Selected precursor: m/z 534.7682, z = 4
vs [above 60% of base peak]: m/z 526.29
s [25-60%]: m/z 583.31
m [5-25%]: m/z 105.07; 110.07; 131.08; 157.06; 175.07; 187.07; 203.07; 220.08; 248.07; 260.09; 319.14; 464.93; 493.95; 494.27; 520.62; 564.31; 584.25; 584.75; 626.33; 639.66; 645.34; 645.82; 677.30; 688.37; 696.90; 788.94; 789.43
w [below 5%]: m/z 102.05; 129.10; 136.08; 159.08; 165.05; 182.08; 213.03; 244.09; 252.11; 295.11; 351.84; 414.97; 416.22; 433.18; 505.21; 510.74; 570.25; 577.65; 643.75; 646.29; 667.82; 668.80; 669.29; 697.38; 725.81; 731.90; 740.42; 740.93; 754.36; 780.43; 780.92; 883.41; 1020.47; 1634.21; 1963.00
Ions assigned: 416.22 (y4+) | 696.90 (y13++) | 464.93 (y13+++) | 740.42 (y14++ +S) | 493.95 (y14+++) | 788.94 (y15++ +P) | 526.29 (y15+++) | 564.31 (y16+++ +N) | 583.31 (y17+++ +G) | 626.33 (y18+++ +E) | 645.34 (y19+++ +G) | 203.07 (b2+ +SD) | 260.09 (b3+ +G) | 688.37 (y13-NH3++) | 731.90 (y14-NH3++) | 780.43 (y15-NH3++) | 668.80 (b14-H2O++) | 669.29 (b14-NH3++) | 175.07 (a2+) | 159.08 (GE-CO internal) | 187.07 (GE internal) | 244.09 (GEG internal) | 102.05 (E immonium) | 789.43 (y15++ isotope)
Shortlist: {"SDGEGNPSPAQGRTLPRSGPR": "highly likely"}
Modifications: none; Molecular formula: C86H142N32O32; Theoretical neutral mass: 2135.0468 Da; Explained intensity: 57%; Bond coverage: 8 of 20; Protein match: Collagen alpha-1(XII) chain (COL12A1, Q99715); Taxon: Homo sapiens

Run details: Organism: Homo sapiens. How were the ions fragmented? By HCD.